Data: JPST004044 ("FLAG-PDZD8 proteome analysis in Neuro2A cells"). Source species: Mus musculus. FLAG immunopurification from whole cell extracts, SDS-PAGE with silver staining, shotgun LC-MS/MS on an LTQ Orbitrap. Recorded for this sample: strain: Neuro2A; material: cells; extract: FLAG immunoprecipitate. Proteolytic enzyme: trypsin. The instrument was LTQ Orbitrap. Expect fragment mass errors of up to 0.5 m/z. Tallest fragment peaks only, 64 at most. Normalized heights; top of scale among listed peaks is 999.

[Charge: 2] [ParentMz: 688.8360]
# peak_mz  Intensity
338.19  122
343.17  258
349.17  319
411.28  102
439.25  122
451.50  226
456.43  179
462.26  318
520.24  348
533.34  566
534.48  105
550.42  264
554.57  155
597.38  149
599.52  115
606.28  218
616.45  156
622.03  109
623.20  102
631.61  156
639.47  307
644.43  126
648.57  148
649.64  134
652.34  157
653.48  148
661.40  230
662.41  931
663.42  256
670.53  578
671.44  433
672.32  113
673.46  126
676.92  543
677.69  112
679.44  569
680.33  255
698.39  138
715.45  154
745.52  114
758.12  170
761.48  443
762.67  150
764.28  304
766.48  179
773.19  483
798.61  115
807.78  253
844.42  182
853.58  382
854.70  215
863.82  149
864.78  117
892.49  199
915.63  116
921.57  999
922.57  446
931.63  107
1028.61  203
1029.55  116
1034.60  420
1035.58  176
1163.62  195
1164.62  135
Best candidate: VNELC(cam)VEALC(pam)R (0.75)
Precursor neutral mass: 1375.657 Da
Fragment assignments:
y7: 921.57
y5: 662.41
prec-H2O++: 679.44
y4: 533.34
y7 isotope: 922.57
y6: 761.48
y8: 1034.60
y2: 349.17
y3: 462.26
y10++: 639.47
b3: 343.17
y5 isotope: 663.42
b9: 1028.61
y9: 1163.62
b7: 844.42
b4: 456.43
y8 isotope: 1035.58
b5: 616.45
b6: 715.45
y6 isotope: 762.67
b6-NH3: 698.39
y9 isotope: 1164.62
b4-NH3: 439.25
b9 isotope: 1029.55
b8: 915.63
y4 isotope: 534.48